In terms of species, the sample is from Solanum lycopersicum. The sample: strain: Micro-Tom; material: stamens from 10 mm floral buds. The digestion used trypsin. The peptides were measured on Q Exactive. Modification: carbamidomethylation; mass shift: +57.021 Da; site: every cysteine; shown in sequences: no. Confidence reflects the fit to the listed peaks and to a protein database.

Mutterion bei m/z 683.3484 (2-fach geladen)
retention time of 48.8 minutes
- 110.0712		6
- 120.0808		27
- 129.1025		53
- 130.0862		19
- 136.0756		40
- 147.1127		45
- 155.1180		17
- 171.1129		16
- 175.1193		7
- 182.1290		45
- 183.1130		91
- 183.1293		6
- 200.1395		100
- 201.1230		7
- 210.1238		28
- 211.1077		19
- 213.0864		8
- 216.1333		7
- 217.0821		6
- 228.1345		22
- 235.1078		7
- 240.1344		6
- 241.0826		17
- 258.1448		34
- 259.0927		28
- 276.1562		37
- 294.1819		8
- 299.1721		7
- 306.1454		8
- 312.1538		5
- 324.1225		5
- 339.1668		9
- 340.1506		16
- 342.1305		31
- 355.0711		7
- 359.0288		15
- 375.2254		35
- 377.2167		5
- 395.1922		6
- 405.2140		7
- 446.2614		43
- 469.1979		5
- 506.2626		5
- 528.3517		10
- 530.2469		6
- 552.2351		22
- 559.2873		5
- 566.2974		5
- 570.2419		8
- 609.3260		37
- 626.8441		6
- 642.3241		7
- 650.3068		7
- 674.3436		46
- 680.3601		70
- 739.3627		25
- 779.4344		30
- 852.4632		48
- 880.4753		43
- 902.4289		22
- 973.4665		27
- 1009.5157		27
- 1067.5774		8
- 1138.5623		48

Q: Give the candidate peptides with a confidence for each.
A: QVEETVAYAVEK (0.99)

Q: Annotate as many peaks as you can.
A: y(1)-H2O at 129.1025, y(1)-NH3 at 130.0862, imm. Y at 136.0756, y(1) at 147.1127, internal VA at 171.1129, internal TV-H2O at 183.1130, a(2) at 200.1395, internal TV at 201.1230, b(2)-H2O at 210.1238, b(2)-NH3 at 211.1077, b(2) at 228.1345, internal AY at 235.1078, internal EE-H2O at 241.0826, y(2)-H2O at 258.1448, internal EE at 259.0927, y(2) at 276.1562, internal AYA at 306.1454, b(3)-H2O at 339.1668, b(3)-NH3 at 340.1506, y(3) at 375.2254, internal VAYA at 405.2140, y(4) at 446.2614, b(4)-NH3 at 469.1979, b(5)-NH3 at 570.2419, y(5) at 609.3260, precursor-H2O^2+ at 674.3436, y(6) at 680.3601, b(7)-H2O at 739.3627, y(7) at 779.4344, y(8) at 880.4753, b(8)-H2O at 902.4289, b(9)-H2O at 973.4665, y(9) at 1009.5157, y(10) at 1138.5623

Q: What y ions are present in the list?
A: y1, y2, y3, y4, y5, y6, y7, y8, y9 and y10.

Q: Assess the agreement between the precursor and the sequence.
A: A theoretical m/z of 683.3485 puts the error at -0.1 ppm.

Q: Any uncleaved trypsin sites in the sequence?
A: Zero missed sites.